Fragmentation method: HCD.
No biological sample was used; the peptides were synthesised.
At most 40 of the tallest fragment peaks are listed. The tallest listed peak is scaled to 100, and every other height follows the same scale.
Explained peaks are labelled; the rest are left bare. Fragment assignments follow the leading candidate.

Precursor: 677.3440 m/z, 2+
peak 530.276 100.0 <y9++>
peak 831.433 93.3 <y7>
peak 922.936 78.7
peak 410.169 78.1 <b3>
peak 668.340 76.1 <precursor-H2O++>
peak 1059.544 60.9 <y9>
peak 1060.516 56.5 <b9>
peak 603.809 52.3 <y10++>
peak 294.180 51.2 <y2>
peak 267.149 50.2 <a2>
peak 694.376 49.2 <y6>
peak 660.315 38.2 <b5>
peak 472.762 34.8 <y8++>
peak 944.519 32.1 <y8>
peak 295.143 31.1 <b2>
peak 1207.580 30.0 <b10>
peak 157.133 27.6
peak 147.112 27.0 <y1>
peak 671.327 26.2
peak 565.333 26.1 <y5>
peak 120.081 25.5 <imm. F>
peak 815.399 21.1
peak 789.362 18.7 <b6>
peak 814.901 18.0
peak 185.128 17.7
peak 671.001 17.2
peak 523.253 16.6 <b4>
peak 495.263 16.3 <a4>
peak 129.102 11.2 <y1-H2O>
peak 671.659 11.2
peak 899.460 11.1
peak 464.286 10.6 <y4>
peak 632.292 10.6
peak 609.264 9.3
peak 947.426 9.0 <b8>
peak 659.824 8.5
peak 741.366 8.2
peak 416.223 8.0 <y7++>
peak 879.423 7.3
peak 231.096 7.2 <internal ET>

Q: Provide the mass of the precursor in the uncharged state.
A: That works out to 1352.673 Da: (m/z − 1.00728) × 2.

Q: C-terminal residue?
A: Lysine, written K.

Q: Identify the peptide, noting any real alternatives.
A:
  FFDLHETGIFK (confident)

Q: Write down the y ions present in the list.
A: y1, y2, y4, y5, y6, y7, y8, y9 and y10.